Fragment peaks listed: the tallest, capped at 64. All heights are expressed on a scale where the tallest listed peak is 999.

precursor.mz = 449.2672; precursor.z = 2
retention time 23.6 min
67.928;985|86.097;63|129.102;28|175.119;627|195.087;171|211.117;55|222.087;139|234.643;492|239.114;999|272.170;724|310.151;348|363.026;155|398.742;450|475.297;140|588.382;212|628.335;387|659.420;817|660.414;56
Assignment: THALATKR (confidence 99%)
Mods: none; Chemical formula: C38H68N14O11; Monoisotopic mass: 896.5192 Da; Intensity explained: 54%; Species: Pseudomonas putida; Order taken from the database: A5-K7
Fragment matches: 239.114 -> b2; 659.420 -> y6; 175.119 -> y1; 398.742 -> y7²⁺; 310.151 -> b3; 588.382 -> y5; 475.297 -> y4; 86.097 -> imm. L/I; 211.117 -> a2

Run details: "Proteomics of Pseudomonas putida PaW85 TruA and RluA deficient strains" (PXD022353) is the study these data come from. The analysed material came from Pseudomonas putida KT2440. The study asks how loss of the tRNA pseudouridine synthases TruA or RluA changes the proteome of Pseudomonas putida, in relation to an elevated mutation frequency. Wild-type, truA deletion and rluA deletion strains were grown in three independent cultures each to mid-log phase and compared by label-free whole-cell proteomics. Experimental condition: strain: PaW85 (KT2440 isogenic); material: whole cells; genotype: rluA deletion; medium: M9 glucose + casamino acids; time: mid-log phase. Protease used: trypsin. Instrument | LTQ Orbitrap XL.